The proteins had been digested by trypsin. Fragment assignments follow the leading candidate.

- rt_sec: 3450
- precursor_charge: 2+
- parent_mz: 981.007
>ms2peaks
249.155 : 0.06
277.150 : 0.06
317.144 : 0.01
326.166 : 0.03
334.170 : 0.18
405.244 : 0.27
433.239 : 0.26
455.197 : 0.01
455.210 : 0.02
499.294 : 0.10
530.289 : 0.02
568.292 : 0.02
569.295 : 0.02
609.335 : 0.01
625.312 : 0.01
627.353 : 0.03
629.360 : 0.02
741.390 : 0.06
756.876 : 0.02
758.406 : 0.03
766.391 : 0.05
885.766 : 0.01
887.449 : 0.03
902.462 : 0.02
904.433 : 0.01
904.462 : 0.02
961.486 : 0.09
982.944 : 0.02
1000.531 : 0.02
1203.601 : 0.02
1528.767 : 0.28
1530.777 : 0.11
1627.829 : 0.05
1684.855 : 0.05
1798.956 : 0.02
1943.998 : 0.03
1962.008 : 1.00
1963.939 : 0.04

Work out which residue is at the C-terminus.
Arginine, i.e. R.

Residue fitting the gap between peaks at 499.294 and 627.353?
Measured gap 128.059 versus residue mass 128.059: a match to glutamine (Q).

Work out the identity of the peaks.
a2 (249.16), b2 (277.15), internal PVE (326.17), b3 (334.17), a4 (405.24), b4 (433.24), internal PVEE (455.21), y5 (499.29), b5 (530.29), internal PVEEI (568.29), internal PVEEIG (625.31), y6 (627.35), b6 (629.36), y7 (741.39), b7 (758.41), b8 (887.45), y8 (904.46), y9 (961.49), b9 (1000.53), y11 (1203.60), y14 (1528.77), y15 (1627.83), y16 (1684.86)

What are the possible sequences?
YIGVPVEEIGYNQPAGVR
Assignment confidence: firm, 99%